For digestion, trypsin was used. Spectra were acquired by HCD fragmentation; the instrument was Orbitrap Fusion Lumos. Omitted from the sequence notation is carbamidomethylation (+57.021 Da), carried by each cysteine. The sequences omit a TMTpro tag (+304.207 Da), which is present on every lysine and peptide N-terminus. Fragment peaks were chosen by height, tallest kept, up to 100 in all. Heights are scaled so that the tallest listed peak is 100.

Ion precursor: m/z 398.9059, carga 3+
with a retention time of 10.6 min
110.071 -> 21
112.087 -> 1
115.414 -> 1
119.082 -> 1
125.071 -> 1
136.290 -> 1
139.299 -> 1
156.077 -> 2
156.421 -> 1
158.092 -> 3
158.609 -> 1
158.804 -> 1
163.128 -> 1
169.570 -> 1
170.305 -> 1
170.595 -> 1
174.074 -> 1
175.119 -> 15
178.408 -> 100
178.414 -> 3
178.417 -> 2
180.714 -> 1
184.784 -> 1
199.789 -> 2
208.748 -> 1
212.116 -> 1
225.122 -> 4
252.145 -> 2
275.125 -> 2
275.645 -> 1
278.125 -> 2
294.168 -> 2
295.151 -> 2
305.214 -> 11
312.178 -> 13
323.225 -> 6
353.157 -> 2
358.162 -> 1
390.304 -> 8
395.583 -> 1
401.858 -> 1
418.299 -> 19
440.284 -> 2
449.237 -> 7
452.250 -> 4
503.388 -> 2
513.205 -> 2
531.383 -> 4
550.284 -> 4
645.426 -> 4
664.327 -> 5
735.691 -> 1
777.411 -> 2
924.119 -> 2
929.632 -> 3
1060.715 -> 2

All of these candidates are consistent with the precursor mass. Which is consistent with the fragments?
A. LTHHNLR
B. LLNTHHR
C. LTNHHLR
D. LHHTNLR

B, peptide LLNTHHR. b and y ions matched to peaks: 3 for A, 11 for B, 3 for C and 3 for D.

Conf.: secure
Fragment matches:
| m/z | ion |
|---|---|
| 175.119 | y1+ |
| 312.178 | y2+ |
| 449.237 | y3+ |
| 225.122 | y3++ |
| 550.284 | y4+ |
| 275.645 | y4++ |
| 664.327 | y5+ |
| 777.411 | y6+ |
| 418.299 | b1+ |
| 531.383 | b2+ |
| 645.426 | b3+ |
| 158.092 | y1-NH3+ |
| 294.168 | y2-H2O+ |
| 295.151 | y2-NH3+ |
| 390.304 | a1+ |
| 503.388 | a2+ |
| 353.157 | int. NTH |
| 110.071 | imm(H) |
| 112.087 | imm(R-NH3) |
| 305.214 | cleaved tag |